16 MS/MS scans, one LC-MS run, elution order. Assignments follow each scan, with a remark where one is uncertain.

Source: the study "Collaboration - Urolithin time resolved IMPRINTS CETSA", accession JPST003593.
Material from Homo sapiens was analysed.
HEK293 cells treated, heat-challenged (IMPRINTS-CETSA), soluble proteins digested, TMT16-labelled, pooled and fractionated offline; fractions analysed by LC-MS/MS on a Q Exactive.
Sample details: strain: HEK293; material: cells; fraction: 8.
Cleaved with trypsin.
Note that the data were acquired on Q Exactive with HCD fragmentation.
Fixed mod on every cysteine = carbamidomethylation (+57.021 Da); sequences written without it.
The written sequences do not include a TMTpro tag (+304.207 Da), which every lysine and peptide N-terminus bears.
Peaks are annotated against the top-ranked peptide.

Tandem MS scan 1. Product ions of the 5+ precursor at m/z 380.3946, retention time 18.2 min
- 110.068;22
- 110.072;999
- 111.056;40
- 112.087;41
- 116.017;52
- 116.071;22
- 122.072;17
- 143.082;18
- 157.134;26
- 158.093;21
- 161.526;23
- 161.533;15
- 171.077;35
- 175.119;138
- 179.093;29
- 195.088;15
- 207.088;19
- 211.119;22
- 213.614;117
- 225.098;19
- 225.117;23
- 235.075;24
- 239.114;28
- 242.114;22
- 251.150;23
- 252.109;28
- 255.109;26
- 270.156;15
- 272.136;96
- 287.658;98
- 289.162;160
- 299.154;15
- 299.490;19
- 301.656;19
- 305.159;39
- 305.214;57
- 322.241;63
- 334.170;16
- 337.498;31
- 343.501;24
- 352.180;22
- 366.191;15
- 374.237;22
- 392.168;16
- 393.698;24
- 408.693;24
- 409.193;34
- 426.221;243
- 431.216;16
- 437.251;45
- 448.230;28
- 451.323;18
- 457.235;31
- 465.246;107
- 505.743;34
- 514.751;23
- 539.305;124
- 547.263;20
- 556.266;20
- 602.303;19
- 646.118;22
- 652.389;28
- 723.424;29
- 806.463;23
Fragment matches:
- imm H, 110.072
- imm R-NH3, 112.087
- y1-NH3, 158.093
- y1, 175.119
- int HS-H2O, 207.088
- int HT-CO, 211.119
- y3^2+, 213.614
- int HS, 225.098
- int SM[Oxidation], 235.075
- int HT, 239.114
- int IH, 251.150
- int HN, 252.109
- y4^2+, 270.156
- y2-NH3, 272.136
- y2, 289.162
- b2^2+, 301.656
- intact tag, 305.214
- b6^3+, 343.501
- b3^2+, 352.180
- b4-H2O^2+, 393.698
- y3-NH3, 409.193
- y3, 426.221
- a1, 437.251
- b1, 465.246
- b6-H2O^2+, 505.743
- b6^2+, 514.751
- y4, 539.305
- b2, 602.303
- y5, 652.389
- y6, 723.424
- y7-CH4SO, 806.463
Call: CHTTHSM[Oxidation]ALIHNR - 99%

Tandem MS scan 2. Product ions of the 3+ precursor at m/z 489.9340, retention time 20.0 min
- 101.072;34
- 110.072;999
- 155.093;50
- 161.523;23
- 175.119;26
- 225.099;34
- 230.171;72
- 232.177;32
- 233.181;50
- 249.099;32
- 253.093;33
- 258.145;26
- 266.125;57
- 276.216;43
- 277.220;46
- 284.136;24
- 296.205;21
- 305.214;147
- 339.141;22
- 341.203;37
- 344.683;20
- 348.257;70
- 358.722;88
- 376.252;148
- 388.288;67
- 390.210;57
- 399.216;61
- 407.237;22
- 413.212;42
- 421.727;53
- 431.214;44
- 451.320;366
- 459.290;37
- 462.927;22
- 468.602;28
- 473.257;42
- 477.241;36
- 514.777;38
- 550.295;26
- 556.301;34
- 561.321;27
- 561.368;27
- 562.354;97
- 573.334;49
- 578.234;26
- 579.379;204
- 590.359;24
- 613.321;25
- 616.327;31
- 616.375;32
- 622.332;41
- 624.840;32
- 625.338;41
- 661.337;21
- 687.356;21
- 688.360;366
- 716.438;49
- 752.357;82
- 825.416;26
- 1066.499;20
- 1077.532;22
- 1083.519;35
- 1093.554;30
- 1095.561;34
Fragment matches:
- imm Q, 101.072
- imm H, 110.072
- int DH-CO, 225.099
- int DH, 253.093
- int HQ, 266.125
- intact tag, 305.214
- a1, 348.257
- y3^2+, 358.722
- b1, 376.252
- y1, 451.320
- b2-CH4SO, 459.290
- parent-CH4SO^3+, 468.602
- y6^2+, 473.257
- y2-H2O, 561.368
- y2-NH3, 562.354
- b4-CH4SO, 573.334
- y2, 579.379
- b5-CH4SO, 688.360
- y3, 716.438
- b5, 752.357
- b6-CH4SO, 825.416
Call: AM[Oxidation]GGDHQK - 99%

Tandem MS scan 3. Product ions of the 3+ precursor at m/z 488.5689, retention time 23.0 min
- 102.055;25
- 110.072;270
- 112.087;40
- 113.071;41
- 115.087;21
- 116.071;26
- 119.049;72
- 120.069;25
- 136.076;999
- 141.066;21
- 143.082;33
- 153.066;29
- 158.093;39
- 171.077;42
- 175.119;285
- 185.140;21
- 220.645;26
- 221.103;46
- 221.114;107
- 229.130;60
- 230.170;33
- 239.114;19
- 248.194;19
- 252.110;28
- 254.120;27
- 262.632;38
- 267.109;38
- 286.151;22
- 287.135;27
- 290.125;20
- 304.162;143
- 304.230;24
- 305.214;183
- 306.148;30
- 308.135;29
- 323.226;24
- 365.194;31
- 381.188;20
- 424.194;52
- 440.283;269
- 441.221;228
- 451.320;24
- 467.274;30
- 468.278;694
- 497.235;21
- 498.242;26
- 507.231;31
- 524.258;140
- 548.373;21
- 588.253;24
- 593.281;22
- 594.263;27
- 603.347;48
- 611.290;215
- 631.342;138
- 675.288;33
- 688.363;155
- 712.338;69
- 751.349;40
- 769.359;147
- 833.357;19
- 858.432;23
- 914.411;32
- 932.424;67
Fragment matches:
- imm E, 102.055
- imm H, 110.072
- imm R-NH3, 112.087
- imm Y, 136.076
- y1-NH3, 158.093
- y1, 175.119
- y3^2+, 221.114
- int HE-CO, 239.114
- int HE, 267.109
- y2-H2O, 286.151
- y2-NH3, 287.135
- y2, 304.162
- intact tag, 305.214
- y3-NH3, 424.194
- a1, 440.283
- y3, 441.221
- b1, 468.278
- y4-CH4SO, 524.258
- y4, 588.253
- a2, 603.347
- y5-CH4SO, 611.290
- b2, 631.342
- y5, 675.288
- b3, 688.363
- y6-CH4SO, 712.338
- y7-CH4SO, 769.359
- y7, 833.357
- b5-H2O, 858.432
- y8-CH4SO, 932.424
Call: YYGTSM[Oxidation]HER - 99%

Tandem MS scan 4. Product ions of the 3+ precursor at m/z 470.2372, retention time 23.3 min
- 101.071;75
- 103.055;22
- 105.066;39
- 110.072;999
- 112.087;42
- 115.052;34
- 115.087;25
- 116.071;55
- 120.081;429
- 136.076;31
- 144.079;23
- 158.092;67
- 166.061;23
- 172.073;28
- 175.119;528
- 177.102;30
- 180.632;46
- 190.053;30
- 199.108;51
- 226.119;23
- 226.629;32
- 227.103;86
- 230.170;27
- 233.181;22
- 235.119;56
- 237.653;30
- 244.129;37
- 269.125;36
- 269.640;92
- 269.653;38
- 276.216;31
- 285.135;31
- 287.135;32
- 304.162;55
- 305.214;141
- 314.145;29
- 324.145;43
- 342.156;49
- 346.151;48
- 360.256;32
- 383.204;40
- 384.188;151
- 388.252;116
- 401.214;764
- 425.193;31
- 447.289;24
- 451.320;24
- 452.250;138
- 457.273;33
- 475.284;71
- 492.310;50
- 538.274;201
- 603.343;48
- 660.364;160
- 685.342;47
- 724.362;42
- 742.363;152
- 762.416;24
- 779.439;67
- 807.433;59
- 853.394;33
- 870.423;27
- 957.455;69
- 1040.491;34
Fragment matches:
- imm Q, 101.071
- imm H, 110.072
- imm R-NH3, 112.087
- imm F, 120.081
- y1-NH3, 158.092
- y1, 175.119
- int PE-CO, 199.108
- int PE, 227.103
- int HP, 235.119
- y4^2+, 269.640
- int FH, 285.135
- y2-NH3, 287.135
- y2, 304.162
- intact tag, 305.214
- int GFH, 342.156
- y3-H2O, 383.204
- y3-NH3, 384.188
- y3, 401.214
- b1, 452.250
- b2-CH4SO, 475.284
- y4, 538.274
- b3-CH4SO, 603.343
- b4-CH4SO, 660.364
- y5, 685.342
- b4, 724.362
- y6, 742.363
- b5-CH4SO, 807.433
- y7-NH3, 853.394
- y7, 870.423
- y8, 957.455
Call: M[Oxidation]SQGFHPER - 99%

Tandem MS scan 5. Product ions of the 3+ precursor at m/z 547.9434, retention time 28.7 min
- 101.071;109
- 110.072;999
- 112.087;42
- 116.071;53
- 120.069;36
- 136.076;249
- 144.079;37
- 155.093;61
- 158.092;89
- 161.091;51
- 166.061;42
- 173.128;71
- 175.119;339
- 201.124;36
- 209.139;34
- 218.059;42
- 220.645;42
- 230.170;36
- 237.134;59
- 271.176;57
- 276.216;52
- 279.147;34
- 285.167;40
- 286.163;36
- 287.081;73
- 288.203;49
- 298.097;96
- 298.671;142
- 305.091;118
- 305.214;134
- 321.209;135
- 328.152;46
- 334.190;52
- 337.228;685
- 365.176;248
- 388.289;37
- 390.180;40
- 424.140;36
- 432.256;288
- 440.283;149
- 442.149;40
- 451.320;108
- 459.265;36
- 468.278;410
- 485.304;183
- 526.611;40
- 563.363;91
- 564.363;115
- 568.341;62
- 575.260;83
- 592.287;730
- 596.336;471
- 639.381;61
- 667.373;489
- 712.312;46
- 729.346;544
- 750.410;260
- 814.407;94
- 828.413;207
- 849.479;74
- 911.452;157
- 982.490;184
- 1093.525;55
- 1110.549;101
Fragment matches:
- imm Q, 101.071
- imm H, 110.072
- imm R-NH3, 112.087
- imm Y, 136.076
- y1-NH3, 158.092
- int SI-CO, 173.128
- y1, 175.119
- int SI, 201.124
- int VH-CO, 209.139
- int CG, 218.059
- int VH, 237.134
- y2-NH3, 271.176
- int CGS-H2O, 287.081
- y2, 288.203
- int HC, 298.097
- int CGS, 305.091
- intact tag, 305.214
- y6^2+, 365.176
- y4, 432.256
- a1, 440.283
- int HCGS, 442.149
- b1, 468.278
- parent-CH4SO^3+, 526.611
- a2, 568.341
- y5-NH3, 575.260
- y5, 592.287
- b2, 596.336
- a3, 639.381
- b3, 667.373
- y6-NH3, 712.312
- y6, 729.346
- b4-CH4SO, 750.410
- b4, 814.407
- y7, 828.413
- b5-CH4SO, 849.479
- y8-CH4SO, 911.452
- y9-CH4SO, 982.490
- y10-CH4SO, 1110.549
Call: YQAM[Oxidation]VHCGSIR - 99%

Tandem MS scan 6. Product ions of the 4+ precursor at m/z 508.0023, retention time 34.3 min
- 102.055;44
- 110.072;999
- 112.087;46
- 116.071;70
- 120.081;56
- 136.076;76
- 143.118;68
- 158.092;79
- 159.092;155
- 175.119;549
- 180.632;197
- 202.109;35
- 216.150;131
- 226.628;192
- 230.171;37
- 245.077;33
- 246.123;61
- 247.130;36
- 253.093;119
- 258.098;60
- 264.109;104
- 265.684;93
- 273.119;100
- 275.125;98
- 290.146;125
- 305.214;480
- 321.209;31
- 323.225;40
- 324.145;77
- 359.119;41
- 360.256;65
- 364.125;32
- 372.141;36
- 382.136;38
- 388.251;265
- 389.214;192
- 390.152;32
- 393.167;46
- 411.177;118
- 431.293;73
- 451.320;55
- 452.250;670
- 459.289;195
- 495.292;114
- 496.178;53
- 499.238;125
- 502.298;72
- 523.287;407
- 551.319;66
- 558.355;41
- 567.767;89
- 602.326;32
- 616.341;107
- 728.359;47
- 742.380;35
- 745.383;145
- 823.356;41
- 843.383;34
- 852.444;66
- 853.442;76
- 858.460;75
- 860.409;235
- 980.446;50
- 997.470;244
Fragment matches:
- imm E, 102.055
- imm H, 110.072
- imm R-NH3, 112.087
- y1-NH3, 158.092
- imm W, 159.092
- y1, 175.119
- int DE, 245.077
- int HH-CO, 247.130
- int HD, 253.093
- y2-NH3, 273.119
- int HH, 275.125
- y2, 290.146
- intact tag, 305.214
- int WH, 324.145
- int DEN, 359.119
- int HDE-H2O, 364.125
- int HDE, 382.136
- y3, 389.214
- int HHD, 390.152
- int SWH-H2O, 393.167
- int SWH, 411.177
- b1, 452.250
- b2-CH4SO, 459.289
- a2, 495.292
- int HDEN, 496.178
- y8^2+, 499.238
- y4, 502.298
- b2, 523.287
- b3-CH4SO, 558.355
- y9^2+, 567.767
- y5, 616.341
- y6-NH3, 728.359
- y6, 745.383
- y7-NH3, 843.383
- y7, 860.409
- y8-NH3, 980.446
- y8, 997.470
Call: M[Oxidation]AVSWHHDENLVDR - 99%

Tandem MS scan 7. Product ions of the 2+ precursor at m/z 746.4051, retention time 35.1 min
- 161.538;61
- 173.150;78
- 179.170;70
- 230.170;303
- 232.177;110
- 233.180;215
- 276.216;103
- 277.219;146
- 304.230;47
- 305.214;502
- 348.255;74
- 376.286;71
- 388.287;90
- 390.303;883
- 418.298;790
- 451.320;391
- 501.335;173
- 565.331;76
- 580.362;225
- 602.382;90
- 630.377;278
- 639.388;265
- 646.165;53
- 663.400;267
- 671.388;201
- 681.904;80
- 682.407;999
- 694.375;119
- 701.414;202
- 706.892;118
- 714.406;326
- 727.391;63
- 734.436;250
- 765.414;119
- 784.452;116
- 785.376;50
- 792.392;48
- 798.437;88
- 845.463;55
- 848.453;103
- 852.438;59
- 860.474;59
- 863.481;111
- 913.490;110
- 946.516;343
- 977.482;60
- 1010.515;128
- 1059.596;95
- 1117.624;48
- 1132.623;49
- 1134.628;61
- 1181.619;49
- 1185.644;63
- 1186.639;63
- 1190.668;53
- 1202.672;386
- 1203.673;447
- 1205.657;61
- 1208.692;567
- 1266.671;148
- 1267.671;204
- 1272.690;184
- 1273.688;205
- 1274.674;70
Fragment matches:
- intact tag, 305.214
- a1, 390.303
- b1, 418.298
- y1, 451.320
- b2-CH4SO, 501.335
- b2, 565.331
- y2, 580.362
- b3-CH4SO, 630.377
- y3-CH4SO, 663.400
- b3, 694.375
- b4-CH4SO, 701.414
- parent-CH4SO^2+, 714.406
- y3, 727.391
- y4-CH4SO, 734.436
- b4, 765.414
- y4, 798.437
- b5-CH4SO, 848.453
- y5-CH4SO, 863.481
- y6-CH4SO, 1010.515
Call: IM[Oxidation]EAM[Oxidation]EK - 99%

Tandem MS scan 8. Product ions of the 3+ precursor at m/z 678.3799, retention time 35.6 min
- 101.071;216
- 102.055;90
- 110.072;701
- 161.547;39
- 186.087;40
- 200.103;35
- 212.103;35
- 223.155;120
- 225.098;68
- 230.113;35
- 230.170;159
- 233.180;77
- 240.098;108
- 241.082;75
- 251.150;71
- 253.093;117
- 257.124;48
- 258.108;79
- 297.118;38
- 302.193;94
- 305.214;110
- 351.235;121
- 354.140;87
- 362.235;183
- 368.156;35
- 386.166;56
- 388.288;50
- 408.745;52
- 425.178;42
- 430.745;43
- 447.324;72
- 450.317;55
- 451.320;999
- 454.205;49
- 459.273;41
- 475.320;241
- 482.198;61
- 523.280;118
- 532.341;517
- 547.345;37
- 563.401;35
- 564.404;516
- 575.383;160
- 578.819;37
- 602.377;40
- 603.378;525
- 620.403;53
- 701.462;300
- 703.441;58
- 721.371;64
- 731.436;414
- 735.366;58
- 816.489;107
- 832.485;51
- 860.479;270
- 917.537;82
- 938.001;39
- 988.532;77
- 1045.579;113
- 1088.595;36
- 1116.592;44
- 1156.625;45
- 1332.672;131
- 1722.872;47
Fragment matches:
- imm Q, 101.071
- imm E, 102.055
- imm H, 110.072
- int QG, 186.087
- int AQ, 200.103
- int GAT-H2O, 212.103
- int HI-CO, 223.155
- int DH-CO, 225.098
- int GAT, 230.113
- int QE-H2O, 240.098
- int HI, 251.150
- int DH, 253.093
- int GAQ, 257.124
- int QE, 258.108
- intact tag, 305.214
- y3^2+, 351.235
- int TDH, 354.140
- b1, 362.235
- int QEQ-H2O, 368.156
- int QEQ, 386.166
- y4^2+, 408.745
- int ATDH, 425.178
- a2, 447.324
- y1, 451.320
- y5^2+, 459.273
- b2, 475.320
- b3, 532.341
- y2, 564.404
- a4, 575.383
- y8-NH3^2+, 578.819
- b4, 603.378
- y3, 701.462
- a5, 703.441
- b5, 731.436
- b12^2+, 735.366
- y4, 816.489
- a6, 832.485
- b6, 860.479
- y5, 917.537
- b7, 988.532
- a9, 1088.595
- b9, 1116.592
- y8-NH3, 1156.625
- b11, 1332.672
Call: GLGAQEQGATDHIK - 99%

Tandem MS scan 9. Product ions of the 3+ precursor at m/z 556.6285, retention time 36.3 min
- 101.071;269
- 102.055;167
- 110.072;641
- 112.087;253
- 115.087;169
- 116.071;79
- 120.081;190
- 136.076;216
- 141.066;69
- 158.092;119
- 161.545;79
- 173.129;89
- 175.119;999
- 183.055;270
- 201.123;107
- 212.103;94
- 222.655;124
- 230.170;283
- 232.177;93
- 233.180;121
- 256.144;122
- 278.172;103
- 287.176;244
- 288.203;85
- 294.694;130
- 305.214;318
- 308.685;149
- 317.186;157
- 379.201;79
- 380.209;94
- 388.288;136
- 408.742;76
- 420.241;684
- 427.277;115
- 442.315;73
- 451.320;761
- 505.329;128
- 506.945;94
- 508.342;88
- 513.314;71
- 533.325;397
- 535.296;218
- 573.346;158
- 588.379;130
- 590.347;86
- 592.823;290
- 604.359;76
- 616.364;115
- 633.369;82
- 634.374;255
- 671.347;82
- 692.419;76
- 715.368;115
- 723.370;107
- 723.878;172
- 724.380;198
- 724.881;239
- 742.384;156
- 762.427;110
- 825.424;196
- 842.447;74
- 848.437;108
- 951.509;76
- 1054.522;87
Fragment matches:
- imm Q, 101.071
- imm E, 102.055
- imm R-NH3, 112.087
- y1-NH3, 158.092
- y1, 175.119
- y3^2+, 222.655
- y4-H2O^2+, 278.172
- y4^2+, 287.176
- intact tag, 305.214
- y6^2+, 380.209
- b1, 420.241
- y3-NH3, 427.277
- a2, 505.329
- b2, 533.325
- parent-CH4SO^3+, 535.296
- y4, 573.346
- b3-H2O, 616.364
- b3, 634.374
- y5-NH3, 671.347
- y6-NH3, 742.384
- b4, 762.427
- y7-CH4SO, 842.447
Call: DLTQM[Oxidation]ADELRR - 99%

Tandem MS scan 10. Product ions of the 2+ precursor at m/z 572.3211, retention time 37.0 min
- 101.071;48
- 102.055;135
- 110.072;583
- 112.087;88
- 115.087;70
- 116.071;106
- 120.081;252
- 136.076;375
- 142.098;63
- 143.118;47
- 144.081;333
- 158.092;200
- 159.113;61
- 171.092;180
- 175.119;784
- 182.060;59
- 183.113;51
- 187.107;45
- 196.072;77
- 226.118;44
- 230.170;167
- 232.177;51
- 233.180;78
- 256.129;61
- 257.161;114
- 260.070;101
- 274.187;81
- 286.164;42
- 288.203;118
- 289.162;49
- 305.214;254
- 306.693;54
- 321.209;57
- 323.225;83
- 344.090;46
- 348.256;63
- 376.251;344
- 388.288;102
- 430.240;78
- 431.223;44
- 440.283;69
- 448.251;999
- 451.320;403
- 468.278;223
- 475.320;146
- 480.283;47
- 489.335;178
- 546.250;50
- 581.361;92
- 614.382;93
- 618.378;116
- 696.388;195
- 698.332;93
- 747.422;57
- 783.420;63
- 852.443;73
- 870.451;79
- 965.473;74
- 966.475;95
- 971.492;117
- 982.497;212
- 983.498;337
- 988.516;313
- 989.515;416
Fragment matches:
- imm R-NH3, 112.087
- imm Y, 136.076
- y1-NH3, 158.092
- y1, 175.119
- y2-NH3, 257.161
- y2, 274.187
- intact tag, 305.214
- y4-H2O, 430.240
- y4-NH3, 431.223
- a1, 440.283
- y4, 448.251
- b1, 468.278
- y5-NH3, 546.250
- b2, 581.361
- b3, 696.388
- b4, 783.420
- b5-H2O, 852.443
- b5, 870.451
Call: YLDSSVR - 99%

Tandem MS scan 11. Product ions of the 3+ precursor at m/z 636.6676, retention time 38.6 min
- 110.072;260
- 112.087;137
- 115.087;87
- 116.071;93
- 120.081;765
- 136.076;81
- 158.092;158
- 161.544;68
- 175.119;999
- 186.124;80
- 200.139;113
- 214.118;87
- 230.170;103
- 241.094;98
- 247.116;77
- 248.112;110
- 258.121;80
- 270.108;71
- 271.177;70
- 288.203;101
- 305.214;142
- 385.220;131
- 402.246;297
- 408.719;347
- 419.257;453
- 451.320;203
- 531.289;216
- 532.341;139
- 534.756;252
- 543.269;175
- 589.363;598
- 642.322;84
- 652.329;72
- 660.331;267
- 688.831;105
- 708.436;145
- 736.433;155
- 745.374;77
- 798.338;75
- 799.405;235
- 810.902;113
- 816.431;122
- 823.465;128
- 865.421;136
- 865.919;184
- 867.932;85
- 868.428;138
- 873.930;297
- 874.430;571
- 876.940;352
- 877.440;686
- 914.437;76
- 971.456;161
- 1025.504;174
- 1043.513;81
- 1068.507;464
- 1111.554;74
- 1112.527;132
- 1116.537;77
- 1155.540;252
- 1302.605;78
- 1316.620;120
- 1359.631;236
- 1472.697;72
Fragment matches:
- imm R-NH3, 112.087
- imm F, 120.081
- y1-NH3, 158.092
- y1, 175.119
- int PGD, 270.108
- y2-NH3, 271.177
- y2, 288.203
- intact tag, 305.214
- y3-NH3, 385.220
- y3, 402.246
- y6^2+, 408.719
- b1, 419.257
- y4, 531.289
- b2, 532.341
- y9-NH3^2+, 534.756
- y9^2+, 543.269
- b3, 589.363
- y5-H2O, 642.322
- y5, 660.331
- y12^2+, 688.831
- a4, 708.436
- b4, 736.433
- y13^2+, 745.374
- y6-NH3, 799.405
- b12^2+, 810.902
- y6, 816.431
- b5, 823.465
- y7-NH3, 914.437
- y8-NH3, 971.456
- y9-NH3, 1068.507
- y10-NH3, 1155.540
- y11-NH3, 1302.605
- y12-NH3, 1359.631
Call: NLGFSPGDREENIR - 99%

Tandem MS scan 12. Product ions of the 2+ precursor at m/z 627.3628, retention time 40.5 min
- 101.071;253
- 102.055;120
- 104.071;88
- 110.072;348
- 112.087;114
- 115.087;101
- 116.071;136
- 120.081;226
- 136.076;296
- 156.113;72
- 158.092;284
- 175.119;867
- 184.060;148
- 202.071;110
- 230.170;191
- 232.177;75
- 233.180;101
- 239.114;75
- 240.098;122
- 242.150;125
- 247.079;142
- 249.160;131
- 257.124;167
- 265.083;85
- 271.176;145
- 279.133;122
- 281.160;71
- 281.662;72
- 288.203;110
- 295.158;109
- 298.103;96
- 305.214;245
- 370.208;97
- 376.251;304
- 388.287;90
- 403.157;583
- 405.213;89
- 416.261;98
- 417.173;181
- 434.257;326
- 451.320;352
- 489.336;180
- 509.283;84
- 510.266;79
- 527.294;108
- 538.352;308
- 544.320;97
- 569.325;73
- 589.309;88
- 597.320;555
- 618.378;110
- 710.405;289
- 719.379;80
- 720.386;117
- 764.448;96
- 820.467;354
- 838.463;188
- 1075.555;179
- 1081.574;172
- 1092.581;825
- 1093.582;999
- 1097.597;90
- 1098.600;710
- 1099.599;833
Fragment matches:
- imm Q, 101.071
- imm E, 102.055
- imm R-NH3, 112.087
- imm Y, 136.076
- y1-NH3, 158.092
- y1, 175.119
- y2-NH3, 271.176
- y2, 288.203
- intact tag, 305.214
- int LQQ, 370.208
- int YLQ, 405.213
- y3, 416.261
- b1, 434.257
- y4-NH3, 527.294
- y4, 544.320
- a2, 569.325
- b2, 597.320
- b3, 710.405
- y6, 820.467
- b4, 838.463
Call: EYLQQLR - 50%; alternatively EYIQQLR - 50%
The sequence fits with Ile and with Leu.

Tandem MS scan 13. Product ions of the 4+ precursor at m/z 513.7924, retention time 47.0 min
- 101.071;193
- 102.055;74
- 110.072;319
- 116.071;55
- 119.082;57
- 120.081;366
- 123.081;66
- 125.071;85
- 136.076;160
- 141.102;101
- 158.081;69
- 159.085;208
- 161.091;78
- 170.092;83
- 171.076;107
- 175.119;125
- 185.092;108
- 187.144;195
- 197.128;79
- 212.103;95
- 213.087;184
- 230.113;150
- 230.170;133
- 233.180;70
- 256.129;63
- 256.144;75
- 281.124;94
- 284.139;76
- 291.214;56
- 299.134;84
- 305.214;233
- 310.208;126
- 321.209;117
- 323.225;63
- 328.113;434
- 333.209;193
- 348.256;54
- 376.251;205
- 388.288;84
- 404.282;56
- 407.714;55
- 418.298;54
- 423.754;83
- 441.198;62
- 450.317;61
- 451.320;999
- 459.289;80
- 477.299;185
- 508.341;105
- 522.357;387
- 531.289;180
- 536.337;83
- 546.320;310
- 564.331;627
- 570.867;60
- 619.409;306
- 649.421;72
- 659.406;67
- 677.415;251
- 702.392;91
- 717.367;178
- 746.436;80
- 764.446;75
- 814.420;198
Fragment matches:
- imm Q, 101.071
- intact tag, 305.214
- y3^2+, 310.208
- int PDD, 328.113
- a1, 348.256
- b1, 376.251
- int LPDD, 441.198
- y1, 451.320
- b2-H2O, 459.289
- b2, 477.299
- y2, 522.357
- a3, 536.337
- b3-H2O, 546.320
- b3, 564.331
- y3, 619.409
- a4, 649.421
- b4-H2O, 659.406
- b4, 677.415
- b5-H2O, 746.436
- b5, 764.446
Call: ATSISTQLPDDPAK - 99%

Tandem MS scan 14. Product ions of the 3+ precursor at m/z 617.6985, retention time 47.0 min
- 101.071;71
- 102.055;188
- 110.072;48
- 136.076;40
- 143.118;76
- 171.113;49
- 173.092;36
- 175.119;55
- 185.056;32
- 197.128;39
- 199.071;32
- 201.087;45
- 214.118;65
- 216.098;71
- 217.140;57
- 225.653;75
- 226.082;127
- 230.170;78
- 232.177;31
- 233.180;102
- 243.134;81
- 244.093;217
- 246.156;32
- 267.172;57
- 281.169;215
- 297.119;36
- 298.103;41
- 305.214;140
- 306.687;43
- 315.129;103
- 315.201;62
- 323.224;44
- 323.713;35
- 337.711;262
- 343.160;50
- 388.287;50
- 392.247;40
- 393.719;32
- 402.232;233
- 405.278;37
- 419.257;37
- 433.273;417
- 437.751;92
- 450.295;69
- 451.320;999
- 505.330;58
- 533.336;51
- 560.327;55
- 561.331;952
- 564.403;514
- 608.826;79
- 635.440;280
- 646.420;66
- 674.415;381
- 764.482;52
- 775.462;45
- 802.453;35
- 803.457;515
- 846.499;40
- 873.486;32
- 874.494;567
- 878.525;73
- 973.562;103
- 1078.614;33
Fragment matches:
- imm Q, 101.071
- imm E, 102.055
- int AV-CO, 143.118
- int AV, 171.113
- int EA-CO, 173.092
- int EA, 201.087
- int VN, 214.118
- int NE-CO, 216.098
- int NE-H2O, 226.082
- int LE, 243.134
- int NE, 244.093
- int NEA-H2O, 297.119
- intact tag, 305.214
- int NEA, 315.129
- int VNE, 343.160
- a1, 405.278
- b1, 433.273
- y1, 451.320
- a2, 533.336
- b2, 561.331
- y2, 564.403
- y3, 635.440
- a3, 646.420
- b3, 674.415
- y4, 764.482
- a4, 775.462
- b4, 803.457
- a5, 846.499
- b5, 874.494
- y5, 878.525
- b6, 973.562
Call: QQLEAVNEAIK - 99%

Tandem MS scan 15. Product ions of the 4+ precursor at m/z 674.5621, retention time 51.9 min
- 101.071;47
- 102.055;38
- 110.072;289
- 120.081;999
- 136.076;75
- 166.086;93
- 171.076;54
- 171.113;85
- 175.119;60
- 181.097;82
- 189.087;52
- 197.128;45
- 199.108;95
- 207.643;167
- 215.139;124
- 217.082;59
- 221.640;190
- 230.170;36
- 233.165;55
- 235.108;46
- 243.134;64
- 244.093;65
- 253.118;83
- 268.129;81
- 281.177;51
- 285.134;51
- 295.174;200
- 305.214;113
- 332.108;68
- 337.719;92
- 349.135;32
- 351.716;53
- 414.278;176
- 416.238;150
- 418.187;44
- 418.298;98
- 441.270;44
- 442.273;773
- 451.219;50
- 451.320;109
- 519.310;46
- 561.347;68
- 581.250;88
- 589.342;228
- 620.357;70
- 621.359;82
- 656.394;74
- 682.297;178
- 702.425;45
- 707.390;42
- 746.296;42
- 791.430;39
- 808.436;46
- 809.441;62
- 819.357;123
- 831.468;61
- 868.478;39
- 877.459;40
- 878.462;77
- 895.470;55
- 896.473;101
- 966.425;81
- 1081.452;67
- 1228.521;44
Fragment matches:
- imm Q, 101.071
- imm E, 102.055
- imm H, 110.072
- imm F, 120.081
- imm Y, 136.076
- y1, 175.119
- int TD-CO, 189.087
- int IT-H2O, 197.128
- int IT, 215.139
- int TD, 217.082
- b1^2+, 221.640
- int IE, 243.134
- int DQ, 244.093
- int FH, 285.134
- b2^2+, 295.174
- intact tag, 305.214
- int TDD, 332.108
- b3^2+, 351.716
- a1, 414.278
- b4^2+, 416.238
- y3-CH4SO, 418.187
- b1, 442.273
- a2, 561.347
- y4-CH4SO, 581.250
- b2, 589.342
- y5-CH4SO, 682.297
- b3, 702.425
- y5, 746.296
- y6-CH4SO, 819.357
- b4, 831.468
- y7-CH4SO, 966.425
- y8-CH4SO, 1081.452
- y9-CH4SO, 1228.521
Call: HFIEITDDQFDFHTYCM[Oxidation]R - 90%

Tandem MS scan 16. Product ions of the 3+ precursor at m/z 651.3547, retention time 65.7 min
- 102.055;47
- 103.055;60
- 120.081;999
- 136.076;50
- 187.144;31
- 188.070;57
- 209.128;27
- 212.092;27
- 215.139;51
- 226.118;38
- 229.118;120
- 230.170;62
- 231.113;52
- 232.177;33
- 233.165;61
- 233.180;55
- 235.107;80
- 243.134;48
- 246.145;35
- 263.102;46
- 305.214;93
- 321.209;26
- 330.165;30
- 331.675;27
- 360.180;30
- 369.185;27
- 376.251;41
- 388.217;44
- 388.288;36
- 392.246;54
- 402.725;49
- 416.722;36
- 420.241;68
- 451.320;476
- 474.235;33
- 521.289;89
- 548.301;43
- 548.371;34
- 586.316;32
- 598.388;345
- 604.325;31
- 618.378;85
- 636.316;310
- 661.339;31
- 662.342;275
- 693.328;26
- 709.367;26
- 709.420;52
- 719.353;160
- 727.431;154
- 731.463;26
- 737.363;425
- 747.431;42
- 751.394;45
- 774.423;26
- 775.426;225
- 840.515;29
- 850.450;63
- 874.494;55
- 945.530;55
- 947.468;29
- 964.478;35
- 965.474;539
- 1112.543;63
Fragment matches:
- imm E, 102.055
- imm F, 120.081
- int TI-CO, 187.144
- int TI, 215.139
- int ID, 229.118
- int DF-CO, 235.107
- int LE, 243.134
- int DF, 263.102
- intact tag, 305.214
- int DTI, 330.165
- b1, 392.246
- y1, 451.320
- b2, 521.289
- y2, 598.388
- b3, 636.316
- a4, 709.367
- y3-H2O, 709.420
- b4-H2O, 719.353
- y3, 727.431
- b4, 737.363
- y4, 840.515
- b5, 850.450
- b6-H2O, 947.468
- b6, 965.474
- b7, 1112.543
Call: SEDTIDFLEFK - 99%